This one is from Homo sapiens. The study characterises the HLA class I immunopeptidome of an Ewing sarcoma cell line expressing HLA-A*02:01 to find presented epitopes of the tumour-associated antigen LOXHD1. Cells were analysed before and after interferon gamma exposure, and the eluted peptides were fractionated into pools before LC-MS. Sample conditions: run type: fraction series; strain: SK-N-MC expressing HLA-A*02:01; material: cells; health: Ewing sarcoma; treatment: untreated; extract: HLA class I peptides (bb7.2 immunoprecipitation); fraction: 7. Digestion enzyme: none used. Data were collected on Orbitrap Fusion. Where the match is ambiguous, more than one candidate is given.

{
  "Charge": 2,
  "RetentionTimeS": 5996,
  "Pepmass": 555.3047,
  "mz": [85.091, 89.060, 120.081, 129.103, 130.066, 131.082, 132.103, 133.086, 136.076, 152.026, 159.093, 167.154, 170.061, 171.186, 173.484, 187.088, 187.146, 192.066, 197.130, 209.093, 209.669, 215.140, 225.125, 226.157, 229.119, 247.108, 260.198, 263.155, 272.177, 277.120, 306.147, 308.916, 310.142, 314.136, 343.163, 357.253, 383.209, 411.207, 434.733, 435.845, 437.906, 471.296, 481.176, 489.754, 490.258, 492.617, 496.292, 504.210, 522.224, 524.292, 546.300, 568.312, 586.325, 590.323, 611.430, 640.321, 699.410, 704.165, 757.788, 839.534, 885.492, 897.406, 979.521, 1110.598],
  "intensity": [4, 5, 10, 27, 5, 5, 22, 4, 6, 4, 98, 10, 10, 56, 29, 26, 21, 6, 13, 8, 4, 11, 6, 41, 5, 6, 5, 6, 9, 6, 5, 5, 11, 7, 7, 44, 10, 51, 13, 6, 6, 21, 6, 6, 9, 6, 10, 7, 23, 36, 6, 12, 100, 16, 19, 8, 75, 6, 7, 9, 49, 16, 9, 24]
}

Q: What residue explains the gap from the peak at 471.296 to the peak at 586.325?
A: The step is 115.029; aspartate (D) has residue mass 115.027 and matches it.

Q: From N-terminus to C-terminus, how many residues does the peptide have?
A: Length: 9 residues.

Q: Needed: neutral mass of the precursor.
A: 1108.595 Da [(m/z − 1.00728) × 2].

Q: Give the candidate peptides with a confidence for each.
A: {"(-17.03)-QLWLDNPKI": 0.99}

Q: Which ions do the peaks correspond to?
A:
132.103	y1
159.093	W immonium
197.130	a2
225.125	b2
226.157	int(PK)
229.119	int(LD)
260.198	y2
343.163	int(LDN)
357.253	y3
383.209	a3
411.207	b3
434.733	y7-NH3(2+)
471.296	y4
524.292	b4
546.300	precursor-H2O(2+)
568.312	y5-H2O
586.325	y5
699.410	y6
885.492	y7